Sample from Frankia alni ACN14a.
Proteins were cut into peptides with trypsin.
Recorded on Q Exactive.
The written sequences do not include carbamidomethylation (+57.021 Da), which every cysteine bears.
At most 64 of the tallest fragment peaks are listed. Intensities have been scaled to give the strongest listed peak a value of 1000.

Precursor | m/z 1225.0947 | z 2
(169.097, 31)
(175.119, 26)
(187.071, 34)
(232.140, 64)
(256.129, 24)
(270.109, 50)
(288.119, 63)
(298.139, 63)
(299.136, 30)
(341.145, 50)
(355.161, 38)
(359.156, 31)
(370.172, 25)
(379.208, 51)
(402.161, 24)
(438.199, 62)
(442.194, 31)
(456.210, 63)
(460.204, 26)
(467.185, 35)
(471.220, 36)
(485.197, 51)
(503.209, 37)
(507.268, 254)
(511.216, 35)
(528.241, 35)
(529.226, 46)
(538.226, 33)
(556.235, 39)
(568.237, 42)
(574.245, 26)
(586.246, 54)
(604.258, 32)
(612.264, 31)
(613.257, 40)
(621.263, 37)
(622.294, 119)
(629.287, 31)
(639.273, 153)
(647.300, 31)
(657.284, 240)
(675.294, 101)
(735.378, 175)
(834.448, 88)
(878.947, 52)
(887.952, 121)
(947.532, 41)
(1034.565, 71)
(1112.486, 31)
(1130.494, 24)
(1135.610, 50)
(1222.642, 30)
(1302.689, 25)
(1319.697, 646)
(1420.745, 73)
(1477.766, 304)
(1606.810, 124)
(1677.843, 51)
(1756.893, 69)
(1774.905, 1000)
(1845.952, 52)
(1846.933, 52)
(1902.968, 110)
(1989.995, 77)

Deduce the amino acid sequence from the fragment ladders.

In neutral form, the 2+ precursor at m/z 1225.0947 has a mass of 2448.175 Da.

Beginning at water plus a proton (19.018), read the y ions from the C-terminus:
y1 175.119: +156.101 = R
y2 232.140: +57.021 = G
y3 379.208: +147.068 = F
y4 507.268: +128.060 = Q
y5 622.294: +115.026 = D
y6 735.378: +113.084 = L/I
y7 834.448: +99.070 = V
y8 947.532: +113.084 = L/I
y9 1034.565: +87.033 = S
y10 1135.610: +101.045 = T
y11 1222.642: +87.032 = S
y12 1319.697: +97.055 = P
y13 1420.745: +101.048 = T
y14 1477.766: +57.021 = G
y15 1606.810: +129.044 = E
y16 1677.843: +71.033 = A
y17 1774.905: +97.062 = P
y(n) 1902.968: +128.063 = a mass that would fit Q, or A + G
y(n) 1989.995: +87.027 = S
End of the y ladder to MH+: 459.19 = a gap of unknown composition

From the N-terminus, the b series, with one proton (1.007) as its origin:
b(n) 187.071: +186.064 = a mass that would fit W, or A + D, or E + G
b(n) 288.119: +101.048 = T
b(n) 359.156: +71.037 = A
b(n) 460.204: +101.048 = T
b(n) 604.258: +144.054 = a mass that would fit G + S
b(n) 675.294: +71.036 = A
b(n) 1130.494: +455.200 = a gap of unknown composition

b 604.258 plus y 1902.968 differs from the neutral mass plus two protons by 57.04 = G

That gives {186.064}TATSGAPAEGTPSTSLVLDQFGR; these steps do not settle the rest. L is written for L/I.

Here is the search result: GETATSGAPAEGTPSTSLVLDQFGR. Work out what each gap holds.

- GE: calculated 186.064, observed 186.064
The whole peptide comes to 2448.177 Da, against 2448.175 measured.

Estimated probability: 99%
What each peak is: 169.097 [internal-AP] | 175.119 [y1] | 187.071 [b2] | 232.140 [y2] | 256.129 [internal-GTP] | 270.109 [b3-H2O] | 288.119 [b3] | 298.139 [internal-PAE] | 341.145 [b4-H2O] | 355.161 [internal-PAEG] | 359.156 [b4] | 379.208 [y3] | 442.194 [b5-H2O] | 456.210 [internal-PAEGT] | 460.204 [b5] | 507.268 [y4] | 529.226 [b6-H2O] | 586.246 [b7-H2O] | 604.258 [b7] | 622.294 [y5] | 647.300 [a8] | 657.284 [b8-H2O] | 675.294 [b8] | 735.378 [y6] | 834.448 [y7] | 878.947 [y17-H2O^2] | 887.952 [y17^2] | 947.532 [y8] | 1034.565 [y9] | 1112.486 [b13-H2O] | 1130.494 [b13] | 1135.610 [y10] | 1222.642 [y11] | 1319.697 [y12] | 1420.745 [y13] | 1477.766 [y14] | 1606.810 [y15] | 1677.843 [y16] | 1756.893 [y17-H2O] | 1774.905 [y17] | 1902.968 [y19] | 1989.995 [y20]